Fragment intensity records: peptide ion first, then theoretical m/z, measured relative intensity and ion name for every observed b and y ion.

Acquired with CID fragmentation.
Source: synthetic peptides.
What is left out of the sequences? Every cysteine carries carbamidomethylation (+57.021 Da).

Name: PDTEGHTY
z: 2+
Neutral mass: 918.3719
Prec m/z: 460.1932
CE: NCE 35
Peak m/z,RA [%],assignment
182.08,18,y1
213.09,43,b2
283.13,44,y2
314.13,16,b3
319.13,14,b6²⁺
354.15,3,y6²⁺
369.66,100,b7²⁺
411.67,2,y7²⁺
420.19,7,y3
443.18,49,b4
477.21,22,y4
500.20,2,b5
606.25,16,y5
637.26,51,b6
707.30,75,y6
738.31,9,b7
822.33,30,y7

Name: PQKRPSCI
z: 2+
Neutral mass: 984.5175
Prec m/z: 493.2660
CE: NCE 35
Peak m/z,RA [%],assignment
226.12,22,b2
292.13,4,y2
354.21,4,b3
379.16,4,y3
380.71,2,y6²⁺
427.72,34,b7²⁺
444.74,23,y7²⁺
476.22,100,y4
510.31,34,b4
632.32,18,y5
694.40,2,b6
760.41,46,y6
888.47,6,y7

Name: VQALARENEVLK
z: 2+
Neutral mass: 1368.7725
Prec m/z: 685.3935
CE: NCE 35
Peak m/z,RA [%],assignment
228.13,10,b2
260.20,18,y2
299.17,10,b3
359.27,12,y3
412.26,2,b4
441.74,2,b8²⁺
444.25,2,y7²⁺
483.29,4,b5
488.31,5,y4
506.26,29,b9²⁺
536.31,3,y9²⁺
555.80,4,b10²⁺
571.83,15,y10²⁺
602.35,9,y5
612.34,4,b11²⁺
635.86,14,y11²⁺
639.39,9,b6
731.39,5,y6
768.44,12,b7
882.48,8,b8
887.49,6,y7
958.53,13,y8
1011.52,63,b9
1071.62,8,y9
1110.59,100,b10
1142.65,27,y10
1223.67,87,b11

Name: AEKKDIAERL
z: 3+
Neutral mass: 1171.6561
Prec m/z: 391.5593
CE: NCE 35
Peak m/z,RA [%],assignment
201.09,18,b2
229.14,3,b4²⁺
244.65,3,y4²⁺
286.66,32,b5²⁺
288.20,6,y2
301.19,7,y5²⁺
329.18,23,b3
343.20,10,b6²⁺
378.72,3,b7²⁺
417.25,32,y3
422.75,9,y7²⁺
457.28,4,b4
486.80,100,y8²⁺
488.28,66,y4
521.29,2,b9²⁺
551.32,15,y9²⁺
572.30,9,b5
601.37,20,y5
685.39,3,b6
716.39,6,y6
844.49,3,y7

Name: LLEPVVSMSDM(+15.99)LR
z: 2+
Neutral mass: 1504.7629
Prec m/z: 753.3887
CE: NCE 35
Peak m/z,RA [%],assignment
227.18,12,b2
288.20,8,y2
356.22,19,b3
428.19,2,y7²⁺
435.24,4,y3
453.27,3,b4
477.72,2,y8²⁺
527.26,5,y9²⁺
550.27,11,y4
552.34,12,b5
575.78,84,y10²⁺
637.30,30,y5
640.30,47,y11²⁺
651.41,34,b6
696.85,4,y12²⁺
738.44,14,b7
768.34,18,y6
855.37,68,y7
869.48,17,b8
954.44,24,y8
956.51,12,b9
1053.51,5,y9
1071.54,4,b10
1150.56,100,y10
1218.57,6,b11
1279.60,12,y11
1331.66,6,b12

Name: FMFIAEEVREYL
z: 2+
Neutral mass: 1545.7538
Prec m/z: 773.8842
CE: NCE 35
Peak m/z,RA [%],assignment
279.12,10,b2
295.17,7,y2
424.21,2,y3
426.18,19,b3
539.27,14,b4
562.28,14,b9²⁺
580.31,55,y4
610.31,19,b5
626.81,100,b10²⁺
634.83,17,y10²⁺
679.38,29,y5
700.35,10,y11²⁺
708.34,76,b11²⁺
739.35,17,b6
808.42,21,y6
868.39,17,b7
937.46,38,y7
967.46,40,b8
1008.50,60,y8
1121.58,17,y9
1123.56,38,b9
1252.60,98,b10
1268.65,21,y10
1415.67,7,b11

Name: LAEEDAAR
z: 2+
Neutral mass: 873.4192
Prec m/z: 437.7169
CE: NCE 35
Peak m/z,RA [%],assignment
175.12,8,y1
185.13,41,b2
246.16,9,y2
314.17,10,b3
317.19,8,y3
345.66,15,y6²⁺
381.17,6,y7²⁺
432.22,32,y4
443.21,1,b4
558.24,5,b5
561.26,26,y5
629.28,2,b6
690.31,100,y6
700.31,2,b7
761.34,17,y7

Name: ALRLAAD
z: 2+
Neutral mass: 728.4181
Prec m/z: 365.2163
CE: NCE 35
Peak m/z,RA [%],assignment
134.04,42,y1
185.13,10,b2
205.08,37,y2
276.12,3,y3
298.70,19,b6²⁺
341.23,10,b3
389.20,7,y4
454.31,7,b4
525.35,60,b5
545.30,30,y5
596.39,100,b6
658.39,2,y6

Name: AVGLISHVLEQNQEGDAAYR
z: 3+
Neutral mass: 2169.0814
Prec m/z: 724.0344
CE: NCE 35
Peak m/z,RA [%],assignment
228.13,1,b3
240.63,2,y4²⁺
338.18,22,y2
339.70,4,b7²⁺
341.22,5,b4
409.22,18,y3
454.30,5,b5
455.21,7,y8²⁺
480.26,20,y4
510.30,9,b10²⁺
512.23,9,y9²⁺
541.33,2,b6
574.33,22,b11²⁺
576.26,27,y10²⁺
595.28,10,y5
631.35,25,b12²⁺
640.78,27,y11²⁺
652.30,100,y6
678.39,3,b7
695.38,82,b13²⁺
697.32,4,y12²⁺
759.90,71,b14²⁺
777.46,7,b8
781.35,72,y7
788.41,10,b15²⁺
815.38,3,y14²⁺
845.92,14,b16²⁺
858.90,11,y15²⁺
881.44,16,b17²⁺
890.55,45,b9
909.41,24,y8
915.44,11,y16²⁺
916.96,19,b18²⁺
971.98,1,y17²⁺
998.49,13,b19²⁺
1000.50,16,y18²⁺
1019.59,39,b10
1023.45,12,y9
1147.65,15,b11
1151.51,2,y10
1261.69,4,b12
1280.55,3,y11

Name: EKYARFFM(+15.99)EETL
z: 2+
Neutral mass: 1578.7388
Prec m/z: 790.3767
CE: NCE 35
Peak m/z,RA [%],assignment
233.15,3,y2
258.14,3,b2
362.19,2,y3
421.21,7,b3
491.23,3,y4
492.25,4,b4
545.26,4,b8²⁺
609.78,14,b9²⁺
638.27,8,y5
648.35,16,b5
661.81,4,y10²⁺
674.31,100,b10²⁺
724.83,77,b11²⁺
725.86,92,y11²⁺
795.41,3,b6
932.41,2,y7
942.48,18,b7
1088.51,6,y8
1089.52,20,b8
1159.55,9,y9
1218.56,9,b9
1322.61,17,y10
1347.60,11,b10

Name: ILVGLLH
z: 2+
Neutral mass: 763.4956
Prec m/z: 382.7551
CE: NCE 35
Peak m/z,RA [%],assignment
156.08,2,y1
227.18,53,b2
269.16,3,y2
326.24,9,b3
439.27,20,y4
538.33,100,y5
651.42,5,y6

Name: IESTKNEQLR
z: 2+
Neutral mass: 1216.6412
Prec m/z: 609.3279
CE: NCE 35
Peak m/z,RA [%],assignment
175.12,1,y1
243.13,13,b2
288.20,3,y2
330.17,2,b3
394.22,7,y6²⁺
416.26,11,y3
431.21,4,b4
444.75,6,y7²⁺
488.26,100,y8²⁺
545.30,17,y4
552.79,27,y9²⁺
559.31,5,b5
659.35,58,y5
673.35,4,b6
787.44,20,y6
802.39,8,b7
888.49,13,y7
930.45,3,b8
975.52,32,y8
1043.54,3,b9

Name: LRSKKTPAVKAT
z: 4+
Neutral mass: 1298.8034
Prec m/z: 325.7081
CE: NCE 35
Peak m/z,RA [%],assignment
120.07,12,y1
243.16,4,b4²⁺
270.19,4,b2
271.18,8,b7³⁺
293.68,23,y6²⁺
294.86,81,b8³⁺
307.21,38,b5²⁺
315.20,96,y9³⁺
319.20,42,y3
344.21,15,y7²⁺
357.22,4,b3
357.73,12,b6²⁺
394.26,100,b11³⁺
408.25,4,y8²⁺
418.27,65,y4
441.78,23,b8²⁺
485.32,8,b4
489.30,8,y5
491.31,8,b9²⁺
555.36,8,b10²⁺